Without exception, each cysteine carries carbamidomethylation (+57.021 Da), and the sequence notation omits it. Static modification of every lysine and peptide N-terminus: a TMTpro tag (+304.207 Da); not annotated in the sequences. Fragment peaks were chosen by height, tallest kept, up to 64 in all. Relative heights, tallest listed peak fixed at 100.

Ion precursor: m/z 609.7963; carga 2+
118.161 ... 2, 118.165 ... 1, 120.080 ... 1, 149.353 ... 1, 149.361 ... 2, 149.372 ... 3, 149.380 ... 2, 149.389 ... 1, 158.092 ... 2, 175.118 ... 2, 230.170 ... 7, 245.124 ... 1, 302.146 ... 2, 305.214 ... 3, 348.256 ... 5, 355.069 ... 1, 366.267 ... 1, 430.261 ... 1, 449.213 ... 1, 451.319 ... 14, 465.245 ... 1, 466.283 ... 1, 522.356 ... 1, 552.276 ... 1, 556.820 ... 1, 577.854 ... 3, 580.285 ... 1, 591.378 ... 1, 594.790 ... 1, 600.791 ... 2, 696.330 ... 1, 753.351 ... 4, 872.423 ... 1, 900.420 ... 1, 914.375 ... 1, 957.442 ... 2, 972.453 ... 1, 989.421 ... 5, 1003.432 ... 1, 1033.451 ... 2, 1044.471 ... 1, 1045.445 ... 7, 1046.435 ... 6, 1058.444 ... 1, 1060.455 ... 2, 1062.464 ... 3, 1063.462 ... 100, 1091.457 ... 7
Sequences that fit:
1. CSSGGFGSR, 90%
PTMs: only the fixed ones | Calculated mass: 1217.5784 Da | Share of listed intensity explained: 14% | Protein's organism: Homo sapiens | Residues whose order the peaks leave open: none
Fragment ions: [(175.118, "y(1)"), (580.285, "y(6)"), (465.245, "b(1)"), (552.276, "b(2)"), (696.330, "b(4)"), (753.351, "b(5)"), (900.420, "b(6)"), (957.442, "b(7)"), (1044.471, "b(8)"), (158.092, "y(1)-NH3"), (245.124, "y(2)-NH3"), (302.146, "y(3)-NH3"), (449.213, "y(4)-NH3"), (872.423, "a(6)"), (600.791, "precursor-H2O++"), (120.080, "Imm-F"), (305.214, "cleaved tag")]

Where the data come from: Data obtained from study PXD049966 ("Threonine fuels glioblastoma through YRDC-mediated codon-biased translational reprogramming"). Sample from Homo sapiens. Conditions of this sample: strain: GSC456; material: glioblastoma stem cells; health: glioblastoma; fraction: 04. Protein cleavage by trypsin. How were the spectra acquired? On Orbitrap Fusion Lumos, using HCD.